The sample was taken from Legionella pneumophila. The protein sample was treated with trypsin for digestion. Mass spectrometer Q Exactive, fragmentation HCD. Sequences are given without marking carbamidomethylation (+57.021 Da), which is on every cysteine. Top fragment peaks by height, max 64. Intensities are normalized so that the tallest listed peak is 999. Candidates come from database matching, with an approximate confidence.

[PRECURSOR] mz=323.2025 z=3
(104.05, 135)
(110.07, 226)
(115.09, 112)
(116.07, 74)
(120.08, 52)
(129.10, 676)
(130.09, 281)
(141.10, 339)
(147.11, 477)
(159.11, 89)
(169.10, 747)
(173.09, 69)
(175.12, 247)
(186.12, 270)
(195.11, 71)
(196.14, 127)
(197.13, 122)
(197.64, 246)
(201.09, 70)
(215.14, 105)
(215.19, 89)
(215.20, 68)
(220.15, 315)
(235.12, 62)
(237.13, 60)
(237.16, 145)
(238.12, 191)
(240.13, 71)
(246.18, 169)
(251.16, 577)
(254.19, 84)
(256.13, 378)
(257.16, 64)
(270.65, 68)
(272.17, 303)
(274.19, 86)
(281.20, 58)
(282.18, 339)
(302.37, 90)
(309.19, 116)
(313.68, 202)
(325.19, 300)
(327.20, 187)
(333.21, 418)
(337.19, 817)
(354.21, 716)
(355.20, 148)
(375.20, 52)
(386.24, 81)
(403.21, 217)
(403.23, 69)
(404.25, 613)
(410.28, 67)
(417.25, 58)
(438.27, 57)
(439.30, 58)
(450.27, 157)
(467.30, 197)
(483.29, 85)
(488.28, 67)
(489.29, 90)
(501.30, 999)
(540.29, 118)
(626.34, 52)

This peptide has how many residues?
Number of residues: 10.

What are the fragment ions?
{"y1": 147.11, "y2": 246.18, "y3": 333.21, "y4": 404.25, "y5": 501.30, "y5^2": 251.16, "b2": 186.12, "b4": 354.21, "b5": 467.30, "y1-18": 129.10, "y1-17": 130.09, "y4-18": 386.24, "y5-18": 483.29, "b2-17": 169.10, "b4-17": 337.19, "b5-17": 450.27, "b7-18^2": 309.19, "a5": 439.30, "internal PAS-18": 238.12, "internal PAS": 256.13, "internal PAL": 282.18, "internal PASV": 355.20, "internal KPAL": 410.28}

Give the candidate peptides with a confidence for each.
  GKPALPASVK: secure